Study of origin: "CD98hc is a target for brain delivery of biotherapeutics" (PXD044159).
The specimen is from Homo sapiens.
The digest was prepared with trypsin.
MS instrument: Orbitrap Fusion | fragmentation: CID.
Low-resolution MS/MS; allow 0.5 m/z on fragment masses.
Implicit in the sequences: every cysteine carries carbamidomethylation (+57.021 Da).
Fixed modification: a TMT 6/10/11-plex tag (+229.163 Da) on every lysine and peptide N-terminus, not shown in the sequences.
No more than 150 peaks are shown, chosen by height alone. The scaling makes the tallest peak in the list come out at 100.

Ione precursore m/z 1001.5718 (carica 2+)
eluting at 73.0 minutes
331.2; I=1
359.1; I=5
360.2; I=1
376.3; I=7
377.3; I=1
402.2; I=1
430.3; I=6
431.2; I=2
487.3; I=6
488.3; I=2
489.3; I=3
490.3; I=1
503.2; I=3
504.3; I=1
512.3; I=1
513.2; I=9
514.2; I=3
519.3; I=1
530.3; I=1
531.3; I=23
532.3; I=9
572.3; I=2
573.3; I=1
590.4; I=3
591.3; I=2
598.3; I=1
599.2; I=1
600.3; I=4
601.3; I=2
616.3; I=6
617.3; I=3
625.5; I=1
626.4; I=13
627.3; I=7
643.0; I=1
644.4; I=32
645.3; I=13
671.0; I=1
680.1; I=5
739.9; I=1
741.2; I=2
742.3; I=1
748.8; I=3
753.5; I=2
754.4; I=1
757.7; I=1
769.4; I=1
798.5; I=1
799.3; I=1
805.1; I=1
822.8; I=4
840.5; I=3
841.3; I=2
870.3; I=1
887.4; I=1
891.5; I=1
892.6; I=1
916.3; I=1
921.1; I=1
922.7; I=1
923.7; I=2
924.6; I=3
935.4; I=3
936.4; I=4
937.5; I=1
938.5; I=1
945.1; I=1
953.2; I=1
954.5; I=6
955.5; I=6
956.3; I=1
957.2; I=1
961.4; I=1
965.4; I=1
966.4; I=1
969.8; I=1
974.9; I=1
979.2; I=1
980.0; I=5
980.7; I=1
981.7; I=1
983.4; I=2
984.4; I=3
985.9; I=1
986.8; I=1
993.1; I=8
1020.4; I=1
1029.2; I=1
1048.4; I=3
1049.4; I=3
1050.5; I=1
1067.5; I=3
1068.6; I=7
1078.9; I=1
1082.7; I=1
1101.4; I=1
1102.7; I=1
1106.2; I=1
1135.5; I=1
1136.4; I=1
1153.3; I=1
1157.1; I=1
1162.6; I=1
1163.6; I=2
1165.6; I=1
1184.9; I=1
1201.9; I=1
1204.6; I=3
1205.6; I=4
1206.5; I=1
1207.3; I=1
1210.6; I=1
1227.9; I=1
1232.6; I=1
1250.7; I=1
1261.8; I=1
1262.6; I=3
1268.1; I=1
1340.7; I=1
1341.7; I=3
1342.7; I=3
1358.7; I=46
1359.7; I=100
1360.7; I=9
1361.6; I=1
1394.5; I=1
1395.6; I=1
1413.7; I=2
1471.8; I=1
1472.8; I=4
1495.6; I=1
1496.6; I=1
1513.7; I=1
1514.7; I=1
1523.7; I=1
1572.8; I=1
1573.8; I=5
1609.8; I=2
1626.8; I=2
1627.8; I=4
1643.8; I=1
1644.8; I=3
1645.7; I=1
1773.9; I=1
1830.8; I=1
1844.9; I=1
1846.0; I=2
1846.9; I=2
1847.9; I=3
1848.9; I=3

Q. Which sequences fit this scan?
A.
* EATIPGHLNSYTIK [confident]

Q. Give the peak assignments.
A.
359.1  b1
360.2  b1 13C
376.3  y1
377.3  y1 13C
430.3  b2
431.2  b2 13C
489.3  y2
490.3  y2 13C
503.2  a3
513.2  b3-H2O
514.2  b3-H2O 13C
531.3  b3
532.3  b3 13C
590.4  y3
591.3  y3 13C
626.4  b4-H2O
644.4  b4
645.3  b4 13C
753.5  y4
754.4  y4 13C
840.5  y5
841.3  y5 13C
935.4  b7
936.4  y6-H2O
954.5  y6
1048.4  b8
1067.5  y7
1204.6  y8
1341.7  y10-NH3
1342.7  y10-NH3 13C
1358.7  y10
1609.8  b13-NH3

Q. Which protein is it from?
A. Fibronectin (FN1, P02751), residues 656 to 669.

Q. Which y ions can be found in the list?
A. y1, y2, y3, y4, y5, y6, y7, y8 and y10.

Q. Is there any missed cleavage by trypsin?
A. It has none.